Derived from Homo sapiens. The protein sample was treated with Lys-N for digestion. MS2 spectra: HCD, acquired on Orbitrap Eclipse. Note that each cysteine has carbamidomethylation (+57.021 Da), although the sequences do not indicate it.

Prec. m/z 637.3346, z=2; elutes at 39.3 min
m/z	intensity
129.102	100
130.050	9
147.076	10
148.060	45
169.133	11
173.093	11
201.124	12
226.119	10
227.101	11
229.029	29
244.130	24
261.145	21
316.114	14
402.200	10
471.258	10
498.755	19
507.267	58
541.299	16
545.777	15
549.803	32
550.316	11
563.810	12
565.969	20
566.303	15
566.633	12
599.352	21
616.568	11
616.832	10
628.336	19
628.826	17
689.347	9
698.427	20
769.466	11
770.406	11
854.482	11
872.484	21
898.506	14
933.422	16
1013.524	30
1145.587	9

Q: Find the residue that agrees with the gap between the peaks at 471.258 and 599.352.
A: Gap: 128.094 | Match: lysine (K) | Residue mass: 128.095

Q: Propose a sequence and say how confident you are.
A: KDINKVAEDLE, 99%

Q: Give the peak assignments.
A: y(1)-H2O (130.050), y(1) (148.060), b(2)-H2O (226.119), b(2)-NH3 (227.101), b(2) (244.130), y(2) (261.145), internal AED (316.114), b(4) (471.258), b(9)-NH3²⁺ (498.755), b(9)²⁺ (507.267), b(10)²⁺ (563.810), b(5) (599.352), parent-H2O²⁺ (628.336), parent-NH3²⁺ (628.826), b(6) (698.427), b(7) (769.466), b(8) (898.506), b(9) (1013.524), y(10) (1145.587)